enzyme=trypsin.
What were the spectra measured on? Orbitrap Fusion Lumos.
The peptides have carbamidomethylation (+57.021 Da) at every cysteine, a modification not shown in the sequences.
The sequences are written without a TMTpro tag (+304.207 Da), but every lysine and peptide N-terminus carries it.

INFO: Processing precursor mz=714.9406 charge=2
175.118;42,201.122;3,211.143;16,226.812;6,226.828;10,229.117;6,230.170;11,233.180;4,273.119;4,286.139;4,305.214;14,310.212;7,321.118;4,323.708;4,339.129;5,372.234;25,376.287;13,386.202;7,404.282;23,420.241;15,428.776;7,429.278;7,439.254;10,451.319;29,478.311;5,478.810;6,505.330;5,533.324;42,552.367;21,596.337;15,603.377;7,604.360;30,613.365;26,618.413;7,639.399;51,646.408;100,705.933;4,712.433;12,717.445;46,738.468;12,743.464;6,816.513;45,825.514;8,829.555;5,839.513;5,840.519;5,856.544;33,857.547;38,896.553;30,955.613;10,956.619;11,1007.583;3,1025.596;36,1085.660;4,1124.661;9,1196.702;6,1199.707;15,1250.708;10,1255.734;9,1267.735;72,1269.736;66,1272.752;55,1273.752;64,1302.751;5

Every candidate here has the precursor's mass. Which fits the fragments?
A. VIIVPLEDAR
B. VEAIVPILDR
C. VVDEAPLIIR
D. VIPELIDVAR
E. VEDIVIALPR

B fits best. Matching the b and y ions to the spectrum gives 3 for A, 11 for B, 3 for C, 5 for D and 5 for E.

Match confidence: secure
Fragment annotation:
175.118 y1
273.119 y2-NH3
305.214 intact tag
310.212 IVP internal
376.287 a1
386.202 y3-NH3
404.282 b1
439.254 PILD internal
505.330 a2
533.324 b2
596.337 y5-NH3
604.360 b3
613.365 y5
705.933 p-H2O^2
712.433 y6
717.445 b4
816.513 b5
825.514 y7
896.553 y8
1007.583 y9-H2O
1025.596 y9
Apparently also in the isolation window: DLLPLVEGCTVSTK (3+, m/z 714.08): y1 451.319, y2 552.367, y3 639.399, b3 646.408, y4 738.468, b4 743.464, y5 839.513, b5 856.544, b6 955.613